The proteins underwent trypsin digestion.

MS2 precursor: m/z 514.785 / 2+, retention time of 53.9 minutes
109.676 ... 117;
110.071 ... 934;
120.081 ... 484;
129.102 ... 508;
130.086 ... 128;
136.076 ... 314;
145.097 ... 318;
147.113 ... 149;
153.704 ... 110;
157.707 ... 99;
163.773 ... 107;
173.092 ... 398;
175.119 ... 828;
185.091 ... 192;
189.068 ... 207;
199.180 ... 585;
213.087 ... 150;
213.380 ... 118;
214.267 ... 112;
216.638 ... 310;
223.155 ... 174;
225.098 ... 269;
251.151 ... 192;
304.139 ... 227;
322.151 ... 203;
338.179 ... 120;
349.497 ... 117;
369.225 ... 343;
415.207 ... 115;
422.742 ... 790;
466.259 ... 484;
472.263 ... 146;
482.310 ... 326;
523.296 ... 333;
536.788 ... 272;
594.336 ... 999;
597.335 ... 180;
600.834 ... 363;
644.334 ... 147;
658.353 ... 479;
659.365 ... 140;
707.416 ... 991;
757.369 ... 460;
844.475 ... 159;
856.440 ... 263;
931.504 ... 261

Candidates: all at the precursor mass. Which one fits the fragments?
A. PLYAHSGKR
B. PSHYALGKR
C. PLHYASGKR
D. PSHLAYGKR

Result: D, PSHLAYGKR. Matching b and y ions: 3 for A, 8 for B, 3 for C and 10 for D.

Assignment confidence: very high
Peaks accounted for:
- immonium H, 110.071
- immonium Y, 136.076
- y1, 175.119
- b2, 185.091
- int(HL-CO), 223.155
- int(SH), 225.098
- int(HL), 251.151
- b3-H2O, 304.139
- b3, 322.151
- int(SHL), 338.179
- y7(2+), 422.742
- y8(2+), 466.259
- y4, 523.296
- y5, 594.336
- y6, 707.416
- y7, 844.475
- y8, 931.504